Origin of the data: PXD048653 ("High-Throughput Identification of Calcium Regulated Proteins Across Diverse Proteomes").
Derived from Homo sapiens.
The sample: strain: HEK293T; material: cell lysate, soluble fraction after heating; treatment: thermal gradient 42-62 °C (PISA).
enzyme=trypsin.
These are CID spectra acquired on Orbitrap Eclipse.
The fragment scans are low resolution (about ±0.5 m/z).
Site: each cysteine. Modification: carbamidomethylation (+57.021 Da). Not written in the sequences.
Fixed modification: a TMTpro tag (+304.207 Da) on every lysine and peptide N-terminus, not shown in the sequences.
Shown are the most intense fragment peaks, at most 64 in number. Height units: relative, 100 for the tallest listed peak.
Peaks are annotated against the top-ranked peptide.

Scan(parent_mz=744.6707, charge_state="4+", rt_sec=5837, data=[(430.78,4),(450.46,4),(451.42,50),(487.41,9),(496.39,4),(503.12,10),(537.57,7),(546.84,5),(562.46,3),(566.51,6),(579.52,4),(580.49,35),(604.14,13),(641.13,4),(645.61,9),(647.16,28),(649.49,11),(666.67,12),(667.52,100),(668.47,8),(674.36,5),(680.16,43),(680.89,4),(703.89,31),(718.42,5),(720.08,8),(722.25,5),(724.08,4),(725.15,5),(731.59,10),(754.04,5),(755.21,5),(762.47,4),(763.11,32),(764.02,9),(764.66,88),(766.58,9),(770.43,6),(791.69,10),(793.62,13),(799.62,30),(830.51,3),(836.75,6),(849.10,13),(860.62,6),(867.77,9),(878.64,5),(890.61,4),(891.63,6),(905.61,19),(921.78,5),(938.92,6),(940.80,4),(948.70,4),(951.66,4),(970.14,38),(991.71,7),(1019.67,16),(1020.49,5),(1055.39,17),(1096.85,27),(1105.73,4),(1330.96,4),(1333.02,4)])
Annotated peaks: 451.42 = y1 +K, 580.49 = y2 +E, 667.52 = y3 +S, 766.58 = y4 +V, 867.77 = y5 +T, 878.64 = b5, 991.71 = b6 +I, 763.11 = b8 2+ +TK, 791.69 = b9 2+ +G, 849.10 = b10 2+ +D, 905.61 = b11 2+ +L, 970.14 = b12 2+ +E, 1055.39 = b14 2+ +VA, 1105.73 = b15 2+ +T, 562.46 = y2-H2O, 649.49 = y3-H2O, 860.62 = b5-H2O, 1096.85 = b15-H2O 2+, 1019.67 = b13 2+ or y7-H2O, 668.47 = y3 isotope
Best candidate: VEEESITKGDLEVATVSEK (prob. 99%)
Mods: only the fixed ones
Molecular formula: C111[13C]21H222N24[15N]6O45
Share of listed intensity explained: 48%
Backbone bonds with an ion: 12 of 18
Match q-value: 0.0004
Source protein: Isoform 3 of CAP-Gly domain-containing linker protein 1 (CLIP1, P30622-2)
Protein positions: 445-463
Precursor neutral mass: 2974.654 Da